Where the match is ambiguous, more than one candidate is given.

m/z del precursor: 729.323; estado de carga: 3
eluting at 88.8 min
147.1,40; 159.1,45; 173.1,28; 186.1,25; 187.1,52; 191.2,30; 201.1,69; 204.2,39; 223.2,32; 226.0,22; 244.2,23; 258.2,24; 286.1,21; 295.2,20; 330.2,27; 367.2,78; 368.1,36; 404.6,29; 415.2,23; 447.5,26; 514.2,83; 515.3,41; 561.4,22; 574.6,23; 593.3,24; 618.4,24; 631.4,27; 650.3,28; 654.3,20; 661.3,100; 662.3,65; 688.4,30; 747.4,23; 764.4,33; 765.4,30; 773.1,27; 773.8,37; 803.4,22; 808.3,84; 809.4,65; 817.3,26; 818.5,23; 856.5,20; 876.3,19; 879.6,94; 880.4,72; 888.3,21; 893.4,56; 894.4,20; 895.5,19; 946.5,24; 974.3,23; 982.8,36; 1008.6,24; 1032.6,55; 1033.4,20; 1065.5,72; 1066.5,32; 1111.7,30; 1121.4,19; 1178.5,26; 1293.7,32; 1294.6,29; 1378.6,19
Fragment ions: 147.1 = y1+; 186.1 = y2-H2O+; 187.1 = y2-NH3+; 204.2 = y2+; 367.2 = y3+; 447.5 = b8++; 514.2 = y4+; 561.4 = b9++ or b5-H2O+; 650.3 = b6+; 654.3 = b11++; 661.3 = y5+; 747.4 = b7-NH3+; 764.4 = b7+; 808.3 = y6+; 876.3 = b8-NH3+; 879.6 = y7+; 893.4 = b8+; 894.4 = b8+ iso1; 1008.6 = y8+; 1065.5 = y9+; 1066.5 = y9+ iso1; 1121.4 = b9+; 1178.5 = b10+; 1293.7 = y10+; 1294.6 = y10+ iso1; 1378.6 = b12+
Likeliest peptide: KYGETANEC[Nethylmaleimide]GEAFFFYGK
Confidence: almost certain
Other candidates: nothing close
Chemical formula: C101H136N22O31S
Bond coverage: 12 of 17
Measured neutral mass: 2184.947 Da
Residues the ladder does not order: K1-A6

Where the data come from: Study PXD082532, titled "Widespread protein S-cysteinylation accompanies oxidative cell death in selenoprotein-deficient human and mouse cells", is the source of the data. The study covers Homo sapiens and Mus musculus. Conditions of this sample: extract: in-gel tryptic digest. The protease used was trypsin. Fragmentation: HCD; instrument: Orbitrap Fusion Lumos. Expect fragment mass errors of up to 0.5 m/z.